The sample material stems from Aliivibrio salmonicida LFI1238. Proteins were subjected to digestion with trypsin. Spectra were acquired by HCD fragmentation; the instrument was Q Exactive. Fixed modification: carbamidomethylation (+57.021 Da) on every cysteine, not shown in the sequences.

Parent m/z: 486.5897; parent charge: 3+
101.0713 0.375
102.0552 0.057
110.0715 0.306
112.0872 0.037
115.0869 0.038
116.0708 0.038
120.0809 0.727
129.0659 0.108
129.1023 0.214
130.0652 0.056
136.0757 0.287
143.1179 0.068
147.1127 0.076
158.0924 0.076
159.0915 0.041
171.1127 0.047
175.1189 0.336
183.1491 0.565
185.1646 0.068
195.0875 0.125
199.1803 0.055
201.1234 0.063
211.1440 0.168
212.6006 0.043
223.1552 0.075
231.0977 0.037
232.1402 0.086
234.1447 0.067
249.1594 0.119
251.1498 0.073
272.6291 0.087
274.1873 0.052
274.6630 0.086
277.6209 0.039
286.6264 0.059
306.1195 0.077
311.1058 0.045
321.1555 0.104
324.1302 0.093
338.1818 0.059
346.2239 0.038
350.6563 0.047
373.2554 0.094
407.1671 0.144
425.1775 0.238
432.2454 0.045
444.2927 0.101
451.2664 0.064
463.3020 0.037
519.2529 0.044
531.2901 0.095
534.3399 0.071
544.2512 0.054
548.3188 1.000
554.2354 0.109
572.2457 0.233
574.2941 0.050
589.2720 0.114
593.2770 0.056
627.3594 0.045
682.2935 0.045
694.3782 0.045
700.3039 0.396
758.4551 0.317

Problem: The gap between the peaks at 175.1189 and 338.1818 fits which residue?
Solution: Between the peaks lies a gap of 163.0629, matching tyrosine (Y), for which the residue mass is 163.0633.

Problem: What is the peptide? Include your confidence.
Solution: {"HGETFQPIPLYR": "99%"}

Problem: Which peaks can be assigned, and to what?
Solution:
548.3188: y4
120.0809: immonium F
183.1491: int. PI-CO
700.3039: b6
101.0713: immonium Q
175.1189: y1
758.4551: y6
110.0715: immonium H
136.0757: immonium Y
425.1775: b4
572.2457: b5
211.1440: int. PI
407.1671: b4-H2O
195.0875: b2
554.2354: b5-H2O
321.1555: y2-NH3
531.2901: y4-NH3
324.1302: b3
274.6630: y4++
306.1195: b3-H2O
158.0924: y1-NH3
451.2664: y3
286.6264: b5++
338.1818: y2
102.0552: immonium E
544.2512: a5
350.6563: b6++
682.2935: b6-H2O
277.6209: b5-H2O++
112.0872: immonium R-NH3
231.0977: int. ET

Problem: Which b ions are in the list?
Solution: b2, b3, b4, b5 and b6.

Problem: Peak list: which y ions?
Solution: y1, y2, y3, y4 and y6.

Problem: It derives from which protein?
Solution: Zn-ribbon-containing protein (VSAL_I0700, B6EGG9), residues 124 to 135.